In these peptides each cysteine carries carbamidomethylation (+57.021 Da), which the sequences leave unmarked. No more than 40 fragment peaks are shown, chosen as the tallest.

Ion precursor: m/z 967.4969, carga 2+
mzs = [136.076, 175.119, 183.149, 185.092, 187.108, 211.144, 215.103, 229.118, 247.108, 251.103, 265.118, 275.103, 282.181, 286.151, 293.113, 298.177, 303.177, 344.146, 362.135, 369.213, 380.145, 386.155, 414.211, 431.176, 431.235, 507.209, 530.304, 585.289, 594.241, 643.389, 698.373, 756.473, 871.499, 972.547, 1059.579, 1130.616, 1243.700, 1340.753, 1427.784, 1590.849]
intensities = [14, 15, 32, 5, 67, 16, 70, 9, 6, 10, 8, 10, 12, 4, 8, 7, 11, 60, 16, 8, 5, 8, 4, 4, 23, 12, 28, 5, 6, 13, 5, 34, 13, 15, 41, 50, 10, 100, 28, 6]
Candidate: DVEYSPIASTDLIVQQR
Assignment confidence: very high
Competing matches: nothing close
Molecular formula: C84H136N22O30 | Precursor mass error: -0.0 ppm | Intensity explained: 97% | Cleavages seen: 15 of 16 | Observed mass: 1932.979 Da
Peak labels: 136.08 Y immonium, 175.12 y1, 183.15 int(PI-CO), 185.09 int(SP), 187.11 a2, 211.14 int(PI), 215.10 b2, 229.12 int(VE), 251.10 int(YS), 265.12 int(EY-CO), 275.10 int(EY-H2O), 282.18 int(PIA), 286.15 y2-NH3, 293.11 int(EY), 298.18 int(SPI), 303.18 y2, 344.15 b3, 362.14 int(EYS-H2O), 369.21 int(SPIA), 380.15 int(EYS), 414.21 y3-NH3, 431.24 y3, 507.21 b4, 530.30 y4, 585.29 int(PIASTD), 594.24 b5, 643.39 y5, 756.47 y6, 871.50 y7, 972.55 y8, 1059.58 y9, 1130.62 y10, 1243.70 y11, 1340.75 y12, 1427.78 y13, 1590.85 y14

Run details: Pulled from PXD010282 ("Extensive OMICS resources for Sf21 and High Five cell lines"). Species in the dataset: Spodoptera frugiperda and Trichoplusia ni. The sample: strain: Sf21; material: cells; extract: tryptic peptides, high pH reversed-phase prefractionated; method: MaxQuant Andromeda peak list, HCD FTMS. Digestion: trypsin. Charge deconvolution was applied to those fragments whose charge was readable.